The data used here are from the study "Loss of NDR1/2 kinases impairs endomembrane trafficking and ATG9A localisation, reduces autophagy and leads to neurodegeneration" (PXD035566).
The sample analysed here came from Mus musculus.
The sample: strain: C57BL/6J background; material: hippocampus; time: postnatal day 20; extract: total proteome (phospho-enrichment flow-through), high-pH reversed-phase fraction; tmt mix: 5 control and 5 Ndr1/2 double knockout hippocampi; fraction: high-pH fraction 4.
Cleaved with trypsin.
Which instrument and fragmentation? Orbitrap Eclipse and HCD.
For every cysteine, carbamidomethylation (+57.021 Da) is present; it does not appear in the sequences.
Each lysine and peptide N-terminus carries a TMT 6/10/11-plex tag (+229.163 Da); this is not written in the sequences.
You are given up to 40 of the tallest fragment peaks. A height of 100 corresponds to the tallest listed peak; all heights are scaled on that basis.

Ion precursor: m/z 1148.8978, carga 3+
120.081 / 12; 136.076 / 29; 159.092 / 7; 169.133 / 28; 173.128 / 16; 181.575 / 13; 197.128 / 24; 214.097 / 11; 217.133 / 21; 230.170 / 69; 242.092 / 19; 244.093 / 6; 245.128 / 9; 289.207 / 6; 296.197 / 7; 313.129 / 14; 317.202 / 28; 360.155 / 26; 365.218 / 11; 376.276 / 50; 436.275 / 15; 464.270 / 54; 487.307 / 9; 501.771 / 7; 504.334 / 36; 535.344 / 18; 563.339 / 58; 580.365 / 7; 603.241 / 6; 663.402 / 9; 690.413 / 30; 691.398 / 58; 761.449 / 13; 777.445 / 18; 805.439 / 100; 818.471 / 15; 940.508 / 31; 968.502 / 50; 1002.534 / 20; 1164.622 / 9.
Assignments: 376.28 y1+, 504.33 y2+, 690.41 y3+, 761.45 y4+, 818.47 y5+, 317.20 b1+, 464.27 b2+, 563.34 b3+, 691.40 b4+, 805.44 b5+, 968.50 b6+, 1164.62 b8+, 487.31 y2-NH3+, 289.21 a1+, 436.28 a2+, 535.34 a3+, 663.40 a4+, 777.45 a5+, 940.51 a6+, 169.13 PV-CO internal, 197.13 PV internal, 217.13 PF-CO internal, 244.09 DQ internal, 245.13 PF internal, 296.20 PVV internal, 360.16 DPF internal, 603.24 PFDQD internal, 120.08 F immonium, 136.08 Y immonium, 159.09 W immonium, 230.17 tag ion
Top candidate: SFVQNYPVVSIEDPFDQDDW(ox)GAWQK
P(correct): 0.60
Observed mass: 3443.672 Da